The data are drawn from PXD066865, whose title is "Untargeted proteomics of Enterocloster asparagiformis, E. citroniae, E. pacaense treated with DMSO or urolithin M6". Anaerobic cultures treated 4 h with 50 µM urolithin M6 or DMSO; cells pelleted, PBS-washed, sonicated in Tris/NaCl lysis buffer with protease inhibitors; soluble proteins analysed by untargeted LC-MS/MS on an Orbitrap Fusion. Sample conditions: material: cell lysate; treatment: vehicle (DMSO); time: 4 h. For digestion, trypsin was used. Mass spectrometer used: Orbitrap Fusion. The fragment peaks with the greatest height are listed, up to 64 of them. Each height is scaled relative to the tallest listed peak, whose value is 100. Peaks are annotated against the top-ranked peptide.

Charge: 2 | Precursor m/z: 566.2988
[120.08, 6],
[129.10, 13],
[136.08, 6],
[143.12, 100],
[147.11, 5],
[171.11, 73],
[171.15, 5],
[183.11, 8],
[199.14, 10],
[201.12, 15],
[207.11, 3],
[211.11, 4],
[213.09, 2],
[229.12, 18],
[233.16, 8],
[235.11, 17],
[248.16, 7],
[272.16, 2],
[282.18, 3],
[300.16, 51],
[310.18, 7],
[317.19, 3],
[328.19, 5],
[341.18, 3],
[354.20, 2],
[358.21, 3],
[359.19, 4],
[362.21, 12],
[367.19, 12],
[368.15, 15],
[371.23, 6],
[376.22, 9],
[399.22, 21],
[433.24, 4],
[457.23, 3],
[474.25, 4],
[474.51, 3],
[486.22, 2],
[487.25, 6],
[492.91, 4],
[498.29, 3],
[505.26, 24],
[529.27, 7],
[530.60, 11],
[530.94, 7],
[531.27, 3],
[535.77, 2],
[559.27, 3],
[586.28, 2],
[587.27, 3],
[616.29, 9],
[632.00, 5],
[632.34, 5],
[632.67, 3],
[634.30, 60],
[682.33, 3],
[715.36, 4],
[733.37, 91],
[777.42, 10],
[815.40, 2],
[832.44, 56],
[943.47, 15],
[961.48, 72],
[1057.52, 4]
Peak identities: 147.11 (y(1) +K), 248.16 (y(2) +T), 376.22 (y(3) +Q), 505.26 (y(4) +E), 634.30 (y(5) +E), 733.37 (y(6) +V), 367.19 (y(6)^2), 832.44 (y(7) +V), 961.48 (y(8) +E), 171.11 (b(2) +AV), 300.16 (b(3) +E), 399.22 (b(4) +V), 498.29 (b(5) +V), 129.10 (y(1)-H2O), 358.21 (y(3)-H2O), 359.19 (y(3)-NH3), 487.25 (y(4)-H2O), 616.29 (y(5)-H2O), 715.36 (y(6)-H2O), 943.47 (y(8)-H2O), 143.12 (a(2)), 272.16 (a(3)), 371.23 (a(4)), 171.15 (int VV-CO), 199.14 (int VV), 201.12 (int VE-CO), 211.11 (int VE-H2O), 229.12 (int VE), 310.18 (int VEV-H2O), 328.19 (int VEV), 457.23 (int EVVE)
First choice: AVEVVEEQTK
Chance of being right: 99%
Alternatives: none
Molecular formula: C48H82N12O19 | Calculated mass: 1130.5819 Da | Explained intensity: 80% | Bond coverage: 8 of 9 | Observed mass: 1130.583 Da | Order not fixed by the main ion series: A1-V2